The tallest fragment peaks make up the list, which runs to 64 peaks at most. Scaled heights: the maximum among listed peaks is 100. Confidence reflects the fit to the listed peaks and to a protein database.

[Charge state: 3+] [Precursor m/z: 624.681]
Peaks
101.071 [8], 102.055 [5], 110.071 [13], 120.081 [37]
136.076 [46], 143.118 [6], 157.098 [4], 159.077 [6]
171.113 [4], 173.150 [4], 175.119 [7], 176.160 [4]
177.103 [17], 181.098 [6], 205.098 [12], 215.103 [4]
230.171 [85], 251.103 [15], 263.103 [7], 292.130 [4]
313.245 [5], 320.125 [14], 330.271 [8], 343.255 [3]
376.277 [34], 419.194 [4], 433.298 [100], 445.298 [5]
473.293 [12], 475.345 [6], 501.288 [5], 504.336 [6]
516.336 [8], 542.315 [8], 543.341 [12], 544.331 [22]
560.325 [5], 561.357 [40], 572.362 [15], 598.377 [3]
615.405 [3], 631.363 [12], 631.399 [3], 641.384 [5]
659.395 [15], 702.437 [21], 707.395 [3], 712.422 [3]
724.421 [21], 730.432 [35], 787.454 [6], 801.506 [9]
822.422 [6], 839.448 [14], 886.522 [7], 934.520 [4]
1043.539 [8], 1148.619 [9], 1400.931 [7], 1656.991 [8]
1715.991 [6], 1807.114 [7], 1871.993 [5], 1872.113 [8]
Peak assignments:
- 101.071: Imm-Q
- 120.081: Imm-F
- 136.076: Imm-Y
- 143.118: AV-CO internal
- 157.098: VG internal
- 159.077: SA internal
- 171.113: AV internal
- 177.103: GF-CO internal
- 205.098: GF internal
- 215.103: b2+
- 230.171: whole tag
- 263.103: FD internal
- 292.130: YQ internal
- 320.125: GFD internal
- 376.277: y1+
- 419.194: VGFD internal
- 433.298: y2+
- 445.298: K[+229.1629]S internal
- 473.293: DK[+229.1629] internal
- 516.336: K[+229.1629]SA internal
- 542.315: DK[+229.1629]S-H2O internal
- 544.331: y3-NH3+
- 560.325: DK[+229.1629]S internal
- 561.357: y3+
- 572.362: b3+
- 615.405: K[+229.1629]SAV internal
- 631.363: DK[+229.1629]SA internal
- 631.399: a4+
- 641.384: b4-H2O+
- 659.395: b4+
- 702.437: a5+
- 707.395: y4-NH3+
- 712.422: b5-H2O+
- 724.421: y4+
- 730.432: b5+
- 822.422: y5-NH3+
- 839.448: y5+
- 886.522: b7+
- 1043.539: y7+
- 1148.619: b9+
Shortlist:
1. VDK[+229.1629]SAVGFDYQGK[+229.1629] (0.99)
Modifications: a TMT 6/10/11-plex tag on K3 and a TMT 6/10/11-plex tag on K13
Formula: C79[13C]8H136N18[15N]2O25
Monoisotopic mass: 1871.0195 Da
Bonds covered: 11 of 12
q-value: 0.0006
Protein match: Src substrate cortactin (CTTN, Q14247)
Order not shown by the fragments: V1-D2

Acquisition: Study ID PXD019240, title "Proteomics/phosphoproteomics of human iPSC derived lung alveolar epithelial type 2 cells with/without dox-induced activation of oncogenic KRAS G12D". organism=Homo sapiens. Recorded for this sample: strain: iPSC line with NKX2-1 GFP and SFTPC tdTomato reporters; material: iPSC-derived alveolar epithelial type 2 cells; genotype: doxycycline-inducible KRAS G12D in AAVS1; extract: whole proteome; tmt mix: doxycycline vs vehicle. enzyme=trypsin. The experiment used Q Exactive HF-X as its mass spectrometer. Note that fragments of known charge are reported as if singly charged.